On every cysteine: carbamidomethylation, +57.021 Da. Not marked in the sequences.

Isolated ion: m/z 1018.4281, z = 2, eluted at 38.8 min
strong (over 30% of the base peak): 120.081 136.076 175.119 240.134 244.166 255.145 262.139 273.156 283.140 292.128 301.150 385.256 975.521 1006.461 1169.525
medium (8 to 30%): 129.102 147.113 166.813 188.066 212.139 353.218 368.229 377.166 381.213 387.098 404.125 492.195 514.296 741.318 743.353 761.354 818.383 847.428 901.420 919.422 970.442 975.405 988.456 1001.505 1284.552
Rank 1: (+43.01)-GSLYQCDYSTGSCEPIR
Reliability: secure
Not ruled out: nothing close
Theoretical neutral mass: 2034.8411 Da
Bond coverage: 11 of 16
Protein's organism: Homo sapiens
Stretches of unproven order: G1-S2, Y4-C6, S12-C13, P15-I16
Fragment assignments: 136.076 is immonium Y; 175.119 is y1+; 188.066 is b2+; 273.156 is a3+; 283.140 is b3-H2O+; 292.128 is internal-YQ; 301.150 is b3+; 368.229 is y3-NH3+; 385.256 is y3+; 404.125 is internal-QCD; 514.296 is y4+; 743.353 is y6-H2O+; 761.354 is y6+; 818.383 is y7+; 901.420 is y8-H2O+; 919.422 is y8+; 988.456 is y9-H2O+; 1006.461 is y9+; 1169.525 is y10+; 1284.552 is y11+

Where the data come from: The sample was obtained from Homo sapiens. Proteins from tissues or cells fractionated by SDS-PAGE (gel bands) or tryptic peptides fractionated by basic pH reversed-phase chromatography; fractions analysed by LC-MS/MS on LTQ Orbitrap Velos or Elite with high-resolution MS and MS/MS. Recorded for this sample: clinical group: histologically normal; time: adult; material: monocytes; extract: basic reversed-phase peptide fractionation; method: basic reversed-phase fractionation, LTQ Orbitrap Velos; fraction: 21. Protease: trypsin. Fragmentation was carried out by HCD.